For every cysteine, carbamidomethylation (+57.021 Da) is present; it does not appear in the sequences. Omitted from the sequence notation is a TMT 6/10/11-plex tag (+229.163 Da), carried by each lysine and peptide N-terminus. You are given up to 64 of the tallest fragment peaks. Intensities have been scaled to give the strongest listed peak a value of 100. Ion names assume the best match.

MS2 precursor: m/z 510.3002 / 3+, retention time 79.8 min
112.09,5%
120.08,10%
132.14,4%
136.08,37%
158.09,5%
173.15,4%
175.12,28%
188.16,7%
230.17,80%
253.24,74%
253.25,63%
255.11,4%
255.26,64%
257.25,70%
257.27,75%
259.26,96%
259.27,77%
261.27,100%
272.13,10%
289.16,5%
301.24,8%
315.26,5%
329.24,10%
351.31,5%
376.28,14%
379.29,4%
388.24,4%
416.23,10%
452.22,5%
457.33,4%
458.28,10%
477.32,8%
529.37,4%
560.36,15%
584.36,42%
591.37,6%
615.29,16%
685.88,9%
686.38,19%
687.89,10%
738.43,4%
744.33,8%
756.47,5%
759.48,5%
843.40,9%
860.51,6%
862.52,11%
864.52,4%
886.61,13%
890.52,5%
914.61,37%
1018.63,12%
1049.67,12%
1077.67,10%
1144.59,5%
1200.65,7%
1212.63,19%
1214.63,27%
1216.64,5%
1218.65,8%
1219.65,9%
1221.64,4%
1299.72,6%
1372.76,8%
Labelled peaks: 175.12: y1 +R; 289.16: y2 +N; 452.22: y3 +Y; 615.29: y4 +Y; 744.33: y5 +E; 843.40: y6 +V; 1200.65: y7 +K; 329.24: b1 +V; 914.61: b4 +KVE; 1077.67: b5 +Y; 158.09: y1-17; 272.13: y2-17; 301.24: a1; 886.61: a4; 1049.67: a5; 112.09: imm R-17; 136.08: imm Y; 230.17: whole tag
Assignment: VKVEYYNR
Confidence: very high
Other contenders: n/a
Mods: only the fixed ones | Monoisotopic mass: 1527.8815 Da | Explained intensity: 24% | Backbone bonds with an ion: 7 of 7 | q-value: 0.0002 | Protein: Lectin, mannose-binding 1 (MGAL_10B045010, A0A8B6CGY0) | Position in protein: 191-198 | Organism: Mytilus galloprovincialis | Precursor neutral mass: 1527.879 Da | Stretches of unproven order: none

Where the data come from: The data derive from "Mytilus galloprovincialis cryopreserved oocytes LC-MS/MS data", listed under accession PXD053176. Species of origin: Mytilus galloprovincialis. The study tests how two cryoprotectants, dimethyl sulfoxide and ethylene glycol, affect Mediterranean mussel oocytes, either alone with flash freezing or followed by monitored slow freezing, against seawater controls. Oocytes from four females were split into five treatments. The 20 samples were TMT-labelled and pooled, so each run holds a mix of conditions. Experimental condition: material: oocytes; multiplexed conditions: seawater control, DMSO 1.5 M, ethylene glycol 1.5 M, each cryoprotectant with flash freezing or monitored slow freezing; fraction: 5. For digestion, trypsin was used. Acquired on LTQ Orbitrap Elite.